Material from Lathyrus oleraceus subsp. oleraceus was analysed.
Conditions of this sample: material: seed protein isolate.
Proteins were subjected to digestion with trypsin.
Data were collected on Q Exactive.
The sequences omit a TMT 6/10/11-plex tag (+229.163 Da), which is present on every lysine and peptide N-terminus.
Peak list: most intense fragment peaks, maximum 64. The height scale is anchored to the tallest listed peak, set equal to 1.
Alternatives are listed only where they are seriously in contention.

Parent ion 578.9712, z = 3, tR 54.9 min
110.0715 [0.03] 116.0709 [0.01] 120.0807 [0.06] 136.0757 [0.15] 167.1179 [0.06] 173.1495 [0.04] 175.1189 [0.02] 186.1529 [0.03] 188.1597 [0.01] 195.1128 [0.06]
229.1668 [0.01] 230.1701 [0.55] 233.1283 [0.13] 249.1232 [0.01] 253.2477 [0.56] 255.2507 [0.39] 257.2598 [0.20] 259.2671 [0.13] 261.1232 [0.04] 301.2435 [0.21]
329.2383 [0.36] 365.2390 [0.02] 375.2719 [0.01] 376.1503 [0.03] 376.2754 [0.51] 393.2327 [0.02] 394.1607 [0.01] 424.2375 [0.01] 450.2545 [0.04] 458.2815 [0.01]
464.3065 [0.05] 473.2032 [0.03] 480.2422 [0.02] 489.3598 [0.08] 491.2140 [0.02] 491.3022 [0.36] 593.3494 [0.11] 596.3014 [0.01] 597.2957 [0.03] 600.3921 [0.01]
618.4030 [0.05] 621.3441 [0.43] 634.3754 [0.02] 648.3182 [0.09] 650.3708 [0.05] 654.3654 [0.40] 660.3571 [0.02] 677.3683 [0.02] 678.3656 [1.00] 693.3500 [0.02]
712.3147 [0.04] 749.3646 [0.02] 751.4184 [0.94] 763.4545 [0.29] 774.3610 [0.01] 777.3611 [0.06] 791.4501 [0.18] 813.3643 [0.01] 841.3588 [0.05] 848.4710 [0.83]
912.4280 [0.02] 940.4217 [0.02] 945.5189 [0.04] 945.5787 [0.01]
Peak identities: y1 +K = 376.28 | y2 +I = 489.36 | y3 +E = 618.40 | b1 +Y = 393.23 | b2 +G = 450.25 | b3 +M(ox) = 597.30 | b4 +D = 712.31 | b5 +E = 841.36 | y3-H2O = 600.39 | b4-CH4SO = 648.32 | b5-CH4SO = 777.36 | b6-CH4SO = 940.42 | a1 = 365.24 | a5 = 813.36 | imm(Y) = 136.08 | intact tag = 230.17
Candidate: YGM(ox)DEYLEIK 90%
Mods: oxidation on M3
Monoisotopic mass: 1733.8952 Da
Precursor error: -2.0 ppm
Matched intensity: 19%
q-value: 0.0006
Protein match: Succinate-semialdehyde dehydrogenase (KIW84_010327, A0A9D4YJN2)
Neutral mass: 1733.892 Da
Order not fixed by the main ion series: Y6-L7
Probably mixed in: VYEGIPPPYDK/3 at m/z 579.33, with y2 = 491.30 | b3 = 621.34 | y3 = 654.37 | b4 = 678.37 | y4 = 751.42 | b5 = 791.45 | y5 = 848.47 | y6 = 945.52